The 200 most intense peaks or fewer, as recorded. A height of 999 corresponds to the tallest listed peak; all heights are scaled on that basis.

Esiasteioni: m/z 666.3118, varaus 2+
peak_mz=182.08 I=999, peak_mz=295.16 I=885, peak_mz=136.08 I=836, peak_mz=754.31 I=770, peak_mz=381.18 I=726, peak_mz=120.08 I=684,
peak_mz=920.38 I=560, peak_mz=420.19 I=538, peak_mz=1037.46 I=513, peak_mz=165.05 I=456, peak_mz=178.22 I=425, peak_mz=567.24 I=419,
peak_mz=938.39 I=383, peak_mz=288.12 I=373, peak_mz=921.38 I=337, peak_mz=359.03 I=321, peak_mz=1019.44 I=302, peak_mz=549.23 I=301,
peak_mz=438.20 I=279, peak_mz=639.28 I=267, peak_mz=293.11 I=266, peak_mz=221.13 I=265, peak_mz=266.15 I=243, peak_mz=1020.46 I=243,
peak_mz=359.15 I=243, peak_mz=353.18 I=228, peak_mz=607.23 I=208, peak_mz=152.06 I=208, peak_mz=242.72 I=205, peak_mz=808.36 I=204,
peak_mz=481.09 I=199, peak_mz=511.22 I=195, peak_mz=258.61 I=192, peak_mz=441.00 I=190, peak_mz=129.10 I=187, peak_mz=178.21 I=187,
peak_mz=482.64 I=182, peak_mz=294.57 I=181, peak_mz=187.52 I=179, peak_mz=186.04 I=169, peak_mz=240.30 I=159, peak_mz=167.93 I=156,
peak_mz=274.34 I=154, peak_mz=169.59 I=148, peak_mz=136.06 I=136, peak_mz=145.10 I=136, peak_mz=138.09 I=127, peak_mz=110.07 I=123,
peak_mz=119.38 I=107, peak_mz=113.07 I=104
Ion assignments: 182.08 = y1, 295.16 = y2, 511.22 = b4, 639.28 = b5, 754.31 = b6, 938.39 = b8, 1037.46 = b9, 920.38 = b8-H2O, 1019.44 = b9-H2O, 221.13 = a2, 120.08 = F immonium, 136.08 = Y immonium, 921.38 = b8-H2O iso1
Candidate peptides:
1. FTFDQDPSVLY | confident
PTMs: none; Chemical formula: C63H86N12O20; Monoisotopic mass: 1330.6081 Da; Bond coverage: 6 of 10; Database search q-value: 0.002; Source protein: Protein deacetylase HDAC6 (HDAC6, Q9UBN7); Position in protein: 262-272; Observed mass: 1330.609 Da; Stretches of unproven order: F1-D4, P7-S8

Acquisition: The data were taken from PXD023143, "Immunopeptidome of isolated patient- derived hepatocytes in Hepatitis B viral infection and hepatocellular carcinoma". The sample was taken from Homo sapiens. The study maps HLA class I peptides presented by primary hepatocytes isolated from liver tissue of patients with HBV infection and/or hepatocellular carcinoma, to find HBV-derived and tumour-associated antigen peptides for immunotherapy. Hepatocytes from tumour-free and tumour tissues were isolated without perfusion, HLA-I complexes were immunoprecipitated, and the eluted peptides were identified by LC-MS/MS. The peptides under study were measured in the absence of a protease digestion step. Instrument used: Orbitrap Fusion Lumos. Fragmentation used: HCD.